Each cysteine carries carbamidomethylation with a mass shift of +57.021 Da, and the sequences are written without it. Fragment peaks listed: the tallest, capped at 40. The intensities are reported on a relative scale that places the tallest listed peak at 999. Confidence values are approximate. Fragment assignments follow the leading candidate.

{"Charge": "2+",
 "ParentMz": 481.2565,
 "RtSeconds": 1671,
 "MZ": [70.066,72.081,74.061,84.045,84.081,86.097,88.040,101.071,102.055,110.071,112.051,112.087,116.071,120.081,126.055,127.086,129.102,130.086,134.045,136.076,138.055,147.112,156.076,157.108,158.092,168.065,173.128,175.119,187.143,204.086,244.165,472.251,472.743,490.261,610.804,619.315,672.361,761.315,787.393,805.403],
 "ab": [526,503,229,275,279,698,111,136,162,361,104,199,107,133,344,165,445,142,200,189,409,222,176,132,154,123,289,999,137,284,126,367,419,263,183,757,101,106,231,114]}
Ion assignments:
* 175.119 = y1
* 490.261 = y4
* 805.403 = y7
* 472.251 = b4
* 672.361 = b6
* 787.393 = b7
* 157.108 = y1-H2O
* 158.092 = y1-NH3
* 472.743 = precursor-NH3(2+)
* 72.081 = imm V
* 74.061 = imm T
* 86.097 = imm L/I
* 88.040 = imm D
* 112.087 = imm R-NH3
Peptide candidates:
1. RLSDTVDR | 98%
Modifications: none | Monoisotopic mass: 960.4989 Da | Mass error: -0.4 ppm | Cleavages seen: 4 of 7 | Measured neutral mass: 960.498 Da

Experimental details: The biological source of the sample is Mus musculus. The sample: genotype: wild type. Digestion enzyme: trypsin. Fragment spectra were generated by HCD and measured on Q Exactive Plus.